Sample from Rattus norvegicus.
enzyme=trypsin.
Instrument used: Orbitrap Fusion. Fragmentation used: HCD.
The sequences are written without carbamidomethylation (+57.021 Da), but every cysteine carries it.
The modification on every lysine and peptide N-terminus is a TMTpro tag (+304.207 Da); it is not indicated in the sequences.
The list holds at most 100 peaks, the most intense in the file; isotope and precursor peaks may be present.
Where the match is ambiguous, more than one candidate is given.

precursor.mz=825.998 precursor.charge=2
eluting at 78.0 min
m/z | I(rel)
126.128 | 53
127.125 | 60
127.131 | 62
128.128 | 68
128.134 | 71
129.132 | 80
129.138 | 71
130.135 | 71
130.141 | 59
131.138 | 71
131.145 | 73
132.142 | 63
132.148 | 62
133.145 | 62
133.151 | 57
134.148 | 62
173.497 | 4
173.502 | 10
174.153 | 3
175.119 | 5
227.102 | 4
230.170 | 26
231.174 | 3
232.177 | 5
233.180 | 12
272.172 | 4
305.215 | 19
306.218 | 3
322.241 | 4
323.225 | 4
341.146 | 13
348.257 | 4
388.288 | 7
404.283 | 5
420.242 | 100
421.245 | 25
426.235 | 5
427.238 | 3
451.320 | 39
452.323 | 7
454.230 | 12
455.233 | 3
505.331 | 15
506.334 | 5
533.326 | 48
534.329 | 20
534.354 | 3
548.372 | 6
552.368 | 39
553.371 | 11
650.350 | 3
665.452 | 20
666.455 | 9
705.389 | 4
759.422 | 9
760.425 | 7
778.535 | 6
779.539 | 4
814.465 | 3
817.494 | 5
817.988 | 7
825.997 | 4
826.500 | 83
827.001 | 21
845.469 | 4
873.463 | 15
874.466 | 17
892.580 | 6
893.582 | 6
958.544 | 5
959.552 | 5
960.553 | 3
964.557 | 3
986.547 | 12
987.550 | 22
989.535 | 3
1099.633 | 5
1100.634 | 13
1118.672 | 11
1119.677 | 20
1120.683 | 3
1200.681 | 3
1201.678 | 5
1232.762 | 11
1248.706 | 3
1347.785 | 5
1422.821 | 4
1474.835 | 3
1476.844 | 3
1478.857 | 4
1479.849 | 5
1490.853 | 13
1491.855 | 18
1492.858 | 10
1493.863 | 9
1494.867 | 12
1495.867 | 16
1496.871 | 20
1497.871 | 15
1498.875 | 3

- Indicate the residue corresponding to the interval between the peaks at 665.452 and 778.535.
  A residue mass of 113.084, that of leucine or isoleucine (L/I), matches the observed gap of 113.083.

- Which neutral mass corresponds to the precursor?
  1649.981 Da, found by subtracting 1.00728 from the m/z and multiplying the difference by 2.

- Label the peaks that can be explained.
  451.320 y1, 552.368 y2, 665.452 y3, 778.535 y4, 892.580 y5, 1118.672 y7, 420.242 b1, 533.326 b2, 759.422 b4, 873.463 b5, 986.547 b6, 1099.633 b7, 1200.681 b8, 534.354 y2-H2O, 505.331 a2, 845.469 a5, 817.494 parent-NH3++, 825.997 parent++, 227.102 int PE, 341.146 int PEN, 454.230 int LPEN, 305.215 intact tag, 126.128 reporter ion, 127.125 reporter ion, 127.131 reporter ion, 128.128 reporter ion, 128.134 reporter ion, 129.132 reporter ion, 129.138 reporter ion, 130.135 reporter ion, 130.141 reporter ion, 131.138 reporter ion, 131.145 reporter ion, 132.142 reporter ion, 132.148 reporter ion, 133.145 reporter ion, 133.151 reporter ion, 134.148 reporter ion, 306.218 intact tag 13C, 421.245 b1 13C, 452.323 y1 13C, 455.233 int LPEN 13C, 506.334 a2 13C, 534.329 b2 13C, 553.371 y2 13C, 666.455 y3 13C, 760.425 b4 13C, 779.539 y4 13C, 817.988 parent-NH3++ 13C, 893.582 y5 13C

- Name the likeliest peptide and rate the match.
  DLPENLLTK
Probability correct: 0.99

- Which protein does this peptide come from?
  RalA-binding protein 1 (Ralbp1, Q62796), residues 273 to 281.

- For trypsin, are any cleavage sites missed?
  Zero missed sites.